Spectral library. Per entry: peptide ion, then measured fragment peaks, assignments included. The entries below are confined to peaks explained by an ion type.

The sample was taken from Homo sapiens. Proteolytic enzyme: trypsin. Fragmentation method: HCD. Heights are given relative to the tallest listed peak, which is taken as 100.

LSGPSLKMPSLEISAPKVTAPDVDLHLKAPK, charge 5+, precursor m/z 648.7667
- Mz 226.155 Int 100 (y2-H2O)
- Mz 240.134 Int 22 (b3-H2O)
- Mz 242.112 Int 22 (int SGP)
- Mz 242.186 Int 18 (int LK)
- Mz 244.165 Int 93 (y2)
- Mz 251.149 Int 21 (int LH)
- Mz 315.202 Int 38 (y3)
- Mz 325.223 Int 22 (int PKV)
- Mz 347.224 Int 24 (y6(2+))
- Mz 403.765 Int 41 (y7(2+))
- Mz 424.217 Int 24 (b5-H2O)
- Mz 426.269 Int 20 (y4-NH3)
- Mz 427.219 Int 20 (int PSLE)
- Mz 442.221 Int 16 (b5)
- Mz 443.297 Int 23 (y4)
- Mz 497.308 Int 46 (int PKVTA)
- Mz 510.813 Int 37 (y9(2+))
- Mz 556.381 Int 42 (y5)
- Mz 577.002 Int 21 (y16(3+))
- Mz 607.853 Int 15 (y11-H2O(2+))
- Mz 616.852 Int 70 (y11(2+))
- Mz 652.373 Int 22 (y12(2+))
- Mz 667.393 Int 15 (y19(3+))
- Mz 693.443 Int 43 (y6)
- Mz 702.898 Int 21 (y13(2+))
- Mz 710.399 Int 15 (y20(3+))
- Mz 752.431 Int 16 (y14(2+))
- Mz 806.525 Int 21 (y7)
- Mz 809.455 Int 23 (y23(3+))
- Mz 814.454 Int 21 (b8)
- Mz 865.001 Int 45 (y16(2+))
- Mz 921.554 Int 29 (y8)
- Mz 944.040 Int 29 (y18(2+))
- Mz 998.542 Int 16 (b10)
- Mz 1232.697 Int 59 (y11)
- Mz 1404.781 Int 21 (y13)
Estimated confidence: firm, 99%

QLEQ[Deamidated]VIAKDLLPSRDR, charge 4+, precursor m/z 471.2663
- Mz 101.071 Int 11 (a1)
- Mz 102.055 Int 25 (imm. E)
- Mz 175.119 Int 40 (y1)
- Mz 185.164 Int 21 (int VI-CO)
- Mz 200.138 Int 9 (int AK)
- Mz 201.123 Int 16 (int Q[Deamidated]V-CO)
- Mz 213.159 Int 12 (int VI)
- Mz 214.154 Int 10 (a2)
- Mz 224.139 Int 8 (b2-H2O)
- Mz 225.123 Int 12 (b2-NH3)
- Mz 229.117 Int 9 (int Q[Deamidated]V)
- Mz 231.097 Int 7 (int EQ[Deamidated]-CO)
- Mz 241.081 Int 11 (int EQ[Deamidated]-H2O)
- Mz 242.150 Int 6 (b2)
- Mz 259.091 Int 16 (int EQ[Deamidated])
- Mz 307.157 Int 7 (y5-NH3(2+))
- Mz 315.668 Int 12 (y5(2+))
- Mz 367.211 Int 6 (y9(3+))
- Mz 367.544 Int 6 (y9(3+) isotope)
- Mz 390.888 Int 13 (y10(3+))
- Mz 428.584 Int 17 (y11(3+))
- Mz 428.752 Int 42 (y7(2+))
- Mz 461.610 Int 10 (y12(3+))
- Mz 466.763 Int 41 (precursor-H2O(4+))
- Mz 467.011 Int 37 (precursor-NH3(4+))
- Mz 482.225 Int 23 (b4-H2O)
- Mz 486.266 Int 59 (y8(2+))
- Mz 547.637 Int 6 (y14(3+))
- Mz 550.313 Int 46 (y9(2+))
- Mz 581.291 Int 31 (b5-H2O)
- Mz 585.832 Int 100 (y10(2+))
- Mz 613.304 Int 12 (y5-NH3)
- Mz 630.331 Int 11 (y5)
- Mz 642.374 Int 50 (y11(2+))
- Mz 691.908 Int 16 (y12(2+))
- Mz 756.432 Int 6 (y13(2+))
Estimated confidence: good, 95%

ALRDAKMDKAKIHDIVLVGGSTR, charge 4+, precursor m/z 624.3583
- Mz 110.072 Int 7 (imm. H)
- Mz 175.120 Int 4 (y1)
- Mz 288.659 Int 4 (y6(2+))
- Mz 366.179 Int 3 (int IHD)
- Mz 420.222 Int 14 (y4)
- Mz 456.259 Int 12 (b4)
- Mz 460.216 Int 4 (y5-NH3)
- Mz 477.244 Int 100 (y5)
- Mz 527.295 Int 3 (b5)
- Mz 568.806 Int 4 (y11-NH3(2+))
- Mz 576.312 Int 69 (y6)
- Mz 655.392 Int 8 (b6)
- Mz 689.396 Int 58 (y7)
- Mz 788.465 Int 30 (y8)
- Mz 901.550 Int 8 (y9)
- Mz 1016.578 Int 7 (y10)
Estimated confidence: firm, 99%

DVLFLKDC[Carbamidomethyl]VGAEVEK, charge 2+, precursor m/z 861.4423
- Mz 102.055 Int 8 (imm. E)
- Mz 120.081 Int 16 (imm. F)
- Mz 129.102 Int 65 (y1-H2O)
- Mz 130.086 Int 20 (y1-NH3)
- Mz 147.112 Int 35 (y1)
- Mz 187.107 Int 37 (a2)
- Mz 215.102 Int 82 (b2)
- Mz 228.133 Int 8 (int VGA)
- Mz 233.164 Int 10 (int LF-CO)
- Mz 242.186 Int 7 (int LK)
- Mz 258.144 Int 25 (y2-H2O)
- Mz 261.159 Int 15 (int LF)
- Mz 276.155 Int 24 (y2)
- Mz 328.186 Int 100 (b3)
- Mz 375.222 Int 21 (y3)
- Mz 447.262 Int 8 (a4)
- Mz 475.255 Int 41 (b4)
- Mz 504.269 Int 10 (y4)
- Mz 567.776 Int 17 (y10(2+))
- Mz 575.305 Int 7 (y5)
- Mz 588.342 Int 8 (b5)
- Mz 624.317 Int 13 (y11(2+))
- Mz 632.321 Int 26 (y6)
- Mz 697.852 Int 22 (y12(2+))
- Mz 754.394 Int 22 (y13(2+))
- Mz 803.931 Int 6 (y14(2+))
- Mz 831.464 Int 8 (b7)
- Mz 873.414 Int 7 (y8-H2O)
- Mz 891.422 Int 22 (y8)
- Mz 988.430 Int 6 (y9-H2O)
- Mz 991.486 Int 6 (b8)
- Mz 1006.449 Int 47 (y9)
- Mz 1134.543 Int 51 (y10)
- Mz 1247.628 Int 31 (y11)
- Mz 1347.658 Int 6 (b12)
- Mz 1348.653 Int 6 (b12 isotope)
- Mz 1394.697 Int 20 (y12)
Estimated confidence: firm, 99%